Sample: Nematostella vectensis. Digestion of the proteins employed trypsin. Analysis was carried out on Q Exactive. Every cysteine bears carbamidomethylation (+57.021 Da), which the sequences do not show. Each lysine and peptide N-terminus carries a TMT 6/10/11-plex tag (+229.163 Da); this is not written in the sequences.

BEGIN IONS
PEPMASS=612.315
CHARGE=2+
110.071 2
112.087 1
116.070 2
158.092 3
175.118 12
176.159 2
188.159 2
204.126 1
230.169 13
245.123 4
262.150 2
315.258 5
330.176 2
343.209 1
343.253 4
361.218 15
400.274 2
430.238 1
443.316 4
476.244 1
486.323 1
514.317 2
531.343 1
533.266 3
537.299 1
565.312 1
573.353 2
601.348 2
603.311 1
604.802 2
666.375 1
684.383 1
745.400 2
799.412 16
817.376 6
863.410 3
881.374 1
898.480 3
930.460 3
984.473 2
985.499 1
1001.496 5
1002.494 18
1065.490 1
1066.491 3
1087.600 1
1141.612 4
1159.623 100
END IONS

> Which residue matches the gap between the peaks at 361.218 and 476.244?
For a gap of 115.026, the match is aspartate (D), with residue mass 115.027.

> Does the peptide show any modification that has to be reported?
Yes. On the peptide: oxidation on M5.

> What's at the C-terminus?
Arginine, symbol R.

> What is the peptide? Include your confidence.
#1 IGNSM[+15.9949]DVSR - 99%

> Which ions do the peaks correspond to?
imm(R-NH3)	112.087
y1-NH3	158.092
y1	175.118
cleaved tag	230.169
y2-NH3	245.123
y2	262.150
a1	315.258
y3-H2O	343.209
b1	343.253
y3	361.218
b2	400.274
y4	476.244
a3	486.323
b3	514.317
a4	573.353
b4	601.348
parent-H2O++	603.311
b5-CH4SO	684.383
b6-CH4SO	799.412
y8-CH4SO	817.376
b6	863.410
y8	881.374
b7-CH4SO	898.480

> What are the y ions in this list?
y1, y2, y3, y4 and y8.

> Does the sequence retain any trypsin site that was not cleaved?
None present.

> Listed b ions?
b1, b2, b3, b4 and b6.